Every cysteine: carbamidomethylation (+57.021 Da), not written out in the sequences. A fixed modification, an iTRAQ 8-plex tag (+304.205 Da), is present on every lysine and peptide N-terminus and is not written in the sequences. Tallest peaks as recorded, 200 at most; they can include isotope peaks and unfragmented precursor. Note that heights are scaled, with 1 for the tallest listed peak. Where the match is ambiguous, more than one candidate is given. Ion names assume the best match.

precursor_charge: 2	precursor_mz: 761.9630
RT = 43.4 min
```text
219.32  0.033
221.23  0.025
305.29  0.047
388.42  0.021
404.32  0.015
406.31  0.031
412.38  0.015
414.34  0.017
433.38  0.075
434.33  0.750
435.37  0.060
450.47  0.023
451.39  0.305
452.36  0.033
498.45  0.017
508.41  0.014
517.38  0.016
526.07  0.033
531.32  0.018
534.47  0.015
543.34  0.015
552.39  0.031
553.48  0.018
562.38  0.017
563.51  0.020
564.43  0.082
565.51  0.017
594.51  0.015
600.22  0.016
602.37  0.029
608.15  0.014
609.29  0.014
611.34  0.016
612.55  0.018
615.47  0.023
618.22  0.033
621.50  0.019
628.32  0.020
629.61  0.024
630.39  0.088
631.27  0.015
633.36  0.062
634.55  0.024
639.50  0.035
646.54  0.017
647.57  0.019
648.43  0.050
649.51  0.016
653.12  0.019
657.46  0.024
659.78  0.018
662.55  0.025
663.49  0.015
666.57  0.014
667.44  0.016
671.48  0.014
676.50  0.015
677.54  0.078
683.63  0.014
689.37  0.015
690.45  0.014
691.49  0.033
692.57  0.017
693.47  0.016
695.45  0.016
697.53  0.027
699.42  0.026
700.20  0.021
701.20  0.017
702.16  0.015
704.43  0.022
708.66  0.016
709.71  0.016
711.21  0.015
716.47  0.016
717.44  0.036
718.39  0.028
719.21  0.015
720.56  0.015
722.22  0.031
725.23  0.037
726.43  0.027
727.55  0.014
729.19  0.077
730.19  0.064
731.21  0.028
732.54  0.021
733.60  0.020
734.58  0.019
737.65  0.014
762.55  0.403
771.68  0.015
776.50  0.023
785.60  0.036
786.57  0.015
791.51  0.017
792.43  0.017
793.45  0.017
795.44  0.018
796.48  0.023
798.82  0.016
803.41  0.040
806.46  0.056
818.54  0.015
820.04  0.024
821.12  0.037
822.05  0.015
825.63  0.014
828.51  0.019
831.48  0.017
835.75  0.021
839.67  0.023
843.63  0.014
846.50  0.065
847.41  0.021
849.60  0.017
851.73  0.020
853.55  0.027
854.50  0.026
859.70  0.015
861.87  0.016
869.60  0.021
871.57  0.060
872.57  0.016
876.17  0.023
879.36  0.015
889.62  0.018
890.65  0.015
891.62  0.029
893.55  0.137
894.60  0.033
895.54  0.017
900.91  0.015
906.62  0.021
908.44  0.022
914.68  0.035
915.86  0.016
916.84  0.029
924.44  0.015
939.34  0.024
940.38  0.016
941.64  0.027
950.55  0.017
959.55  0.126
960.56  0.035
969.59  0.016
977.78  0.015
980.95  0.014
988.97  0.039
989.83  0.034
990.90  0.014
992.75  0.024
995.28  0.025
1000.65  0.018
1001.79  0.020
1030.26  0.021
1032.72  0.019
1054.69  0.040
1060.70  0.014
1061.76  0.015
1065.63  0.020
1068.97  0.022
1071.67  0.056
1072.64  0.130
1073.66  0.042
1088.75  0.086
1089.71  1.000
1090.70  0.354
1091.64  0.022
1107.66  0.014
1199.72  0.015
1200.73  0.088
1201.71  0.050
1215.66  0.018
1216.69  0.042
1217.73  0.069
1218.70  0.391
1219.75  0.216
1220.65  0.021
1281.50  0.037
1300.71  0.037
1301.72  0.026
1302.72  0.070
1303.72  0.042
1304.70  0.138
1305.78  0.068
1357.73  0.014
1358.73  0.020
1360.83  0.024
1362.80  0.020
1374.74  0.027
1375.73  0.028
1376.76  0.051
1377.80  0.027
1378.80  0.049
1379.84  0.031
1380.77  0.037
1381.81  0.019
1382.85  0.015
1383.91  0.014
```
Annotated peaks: y1 at 451.39, y2 at 564.43, y3 at 677.54, y4 at 806.46, y5 at 893.55, y6 at 992.75, y7 at 1089.71, b1 at 434.33, b3 at 630.39, b4 at 717.44, b5 at 846.50, b6 at 959.55, b7 at 1072.64, y1-H2O at 433.38, y7-H2O at 1071.67, b4-H2O at 699.42, b6-H2O at 941.64, b7-H2O at 1054.69, a1 at 406.31, a3 at 602.37, b1 isotope at 435.37, y1 isotope at 452.36, y2 isotope at 565.51, b3 isotope at 631.27, b5 isotope at 847.41, y5 isotope at 894.60, b6 isotope at 960.56, b7 isotope at 1073.66, y7 isotope at 1090.70
Possible sequences:
#1 EPVSELLK - 0.99
Error: -7.4 ppm
Matched intensity: 42%
Bonds covered: 7 of 7
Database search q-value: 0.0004
Source protein: Cathepsin D (Ctsd, P24268)
Residues: 65-72
Stretches of unproven order: none

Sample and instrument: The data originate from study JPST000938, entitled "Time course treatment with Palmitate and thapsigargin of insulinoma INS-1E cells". The sample comes from Rattus rattus. Sample details: material: INS-1E insulinoma cells; strain: INS-1E. The proteins underwent trypsin digestion. Fragmentation was carried out by CID, with LTQ Orbitrap Velos as the instrument. The fragment scans are low resolution (about ±0.5 m/z).